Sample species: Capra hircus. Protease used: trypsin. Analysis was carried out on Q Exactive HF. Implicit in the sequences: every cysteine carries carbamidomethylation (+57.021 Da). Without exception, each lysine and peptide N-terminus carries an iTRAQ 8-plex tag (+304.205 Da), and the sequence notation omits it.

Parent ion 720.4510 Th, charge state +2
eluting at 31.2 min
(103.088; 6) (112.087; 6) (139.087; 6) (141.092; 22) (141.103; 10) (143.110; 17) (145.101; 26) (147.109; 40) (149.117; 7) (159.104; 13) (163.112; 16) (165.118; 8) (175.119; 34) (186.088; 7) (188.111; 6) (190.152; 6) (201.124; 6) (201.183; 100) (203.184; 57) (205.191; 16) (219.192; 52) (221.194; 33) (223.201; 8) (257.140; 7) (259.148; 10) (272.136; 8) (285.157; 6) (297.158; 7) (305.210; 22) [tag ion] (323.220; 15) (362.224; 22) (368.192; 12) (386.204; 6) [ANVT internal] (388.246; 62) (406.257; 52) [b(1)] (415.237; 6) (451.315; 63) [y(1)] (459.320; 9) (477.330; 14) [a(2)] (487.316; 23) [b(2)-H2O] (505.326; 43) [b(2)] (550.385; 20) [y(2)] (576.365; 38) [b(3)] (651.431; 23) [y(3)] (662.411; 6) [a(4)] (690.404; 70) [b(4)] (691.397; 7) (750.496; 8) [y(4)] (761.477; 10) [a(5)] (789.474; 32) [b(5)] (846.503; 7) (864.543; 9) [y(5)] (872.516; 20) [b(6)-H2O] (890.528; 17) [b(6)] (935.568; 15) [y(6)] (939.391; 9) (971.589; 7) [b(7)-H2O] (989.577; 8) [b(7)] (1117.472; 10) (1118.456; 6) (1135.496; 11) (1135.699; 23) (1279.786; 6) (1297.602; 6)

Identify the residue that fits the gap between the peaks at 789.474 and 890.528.
The spacing of 101.054 matches threonine (T), whose residue mass is 101.048.

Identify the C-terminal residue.
That is lysine (K).

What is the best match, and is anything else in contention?
1. TVANVTVK (confident, 99%)

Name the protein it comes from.
Obscurin-like protein 1 (OBSL1, A0A452FHZ1), residues 418 to 425 (shared; other genes: 1).

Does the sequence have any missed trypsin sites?
Count: 0.